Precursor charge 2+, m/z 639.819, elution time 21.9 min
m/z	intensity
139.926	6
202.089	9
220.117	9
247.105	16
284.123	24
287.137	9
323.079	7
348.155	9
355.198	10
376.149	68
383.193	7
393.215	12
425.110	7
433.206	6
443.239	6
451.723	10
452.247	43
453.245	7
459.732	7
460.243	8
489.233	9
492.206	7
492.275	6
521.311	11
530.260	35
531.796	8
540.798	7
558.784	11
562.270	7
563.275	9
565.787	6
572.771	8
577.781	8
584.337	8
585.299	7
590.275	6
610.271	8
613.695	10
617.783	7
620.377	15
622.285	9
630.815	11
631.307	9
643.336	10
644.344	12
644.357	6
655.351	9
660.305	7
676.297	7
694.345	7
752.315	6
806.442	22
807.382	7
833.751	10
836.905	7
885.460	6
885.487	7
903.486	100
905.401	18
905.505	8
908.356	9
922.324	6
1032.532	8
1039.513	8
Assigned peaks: y4 (521.31), y5 (620.38), y7 (806.44), y8 (903.49), y8^2+ (452.25), y9 (1032.53), b2 (247.11), b3 (376.15), b8 (905.40), y8-18 (885.49), y8-18^2+ (443.24), a3 (348.16), precursor-18^2+ (630.82), precursor-17^2+ (631.31), internal-GEP (284.12), internal-PGEV (383.19), internal-GEVF (433.21), internal-PGEVF (530.26)
What it could be:
#1 (+26)-YGEPGEVFINK: fairly confident
Share of listed intensity explained: 53%
Backbone bonds with an ion: 6 of 10
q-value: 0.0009
Organism: Homo sapiens
Order not fixed by the main ion series: Y1-G2, G5-E6, I9-K11

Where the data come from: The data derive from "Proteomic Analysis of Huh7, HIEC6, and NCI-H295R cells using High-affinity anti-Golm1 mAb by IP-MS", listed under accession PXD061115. The sample analysed here came from Homo sapiens. The sample: strain: HIEC-6; treatment: anti-Golm1 (GP73) antibody pull-down; extract: immunoprecipitation. Digested with trypsin. The peptides were measured on Bruker Daltonics timsTOF series.